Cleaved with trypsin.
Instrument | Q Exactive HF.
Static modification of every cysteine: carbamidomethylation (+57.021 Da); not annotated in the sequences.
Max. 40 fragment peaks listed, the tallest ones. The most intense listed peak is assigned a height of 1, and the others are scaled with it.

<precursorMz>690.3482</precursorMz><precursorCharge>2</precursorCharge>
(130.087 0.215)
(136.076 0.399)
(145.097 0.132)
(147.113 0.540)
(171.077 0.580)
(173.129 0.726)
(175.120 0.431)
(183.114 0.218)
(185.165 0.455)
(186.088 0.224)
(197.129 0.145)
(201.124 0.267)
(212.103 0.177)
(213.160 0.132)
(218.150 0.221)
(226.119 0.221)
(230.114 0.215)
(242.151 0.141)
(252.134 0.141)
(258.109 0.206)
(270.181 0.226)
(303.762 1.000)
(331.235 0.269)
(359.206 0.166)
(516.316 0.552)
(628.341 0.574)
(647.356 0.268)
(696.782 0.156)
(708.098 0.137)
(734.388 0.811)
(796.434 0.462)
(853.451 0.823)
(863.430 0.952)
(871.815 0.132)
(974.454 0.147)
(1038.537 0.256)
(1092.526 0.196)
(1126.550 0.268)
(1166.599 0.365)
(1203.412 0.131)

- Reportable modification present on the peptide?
  No reportable modification.

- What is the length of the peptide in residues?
  The peptide has 13 residues.

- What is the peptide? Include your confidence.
  LSSTQESMGQLAK (prob. 99%)

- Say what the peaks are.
  * 147.11 = y1
* 218.15 = y2
* 331.24 = y3
* 516.32 = y5
* 647.36 = y6
* 734.39 = y7
* 863.43 = y8
* 201.12 = b2
* 130.09 = y1-NH3
* 974.45 = y9-NH3
* 183.11 = b2-H2O
* 173.13 = a2

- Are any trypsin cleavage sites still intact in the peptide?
  No missed sites.

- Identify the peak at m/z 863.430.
  Identity of m/z 863.430: y8 - the last 8 residues (ESMGQLAK), charge 1+.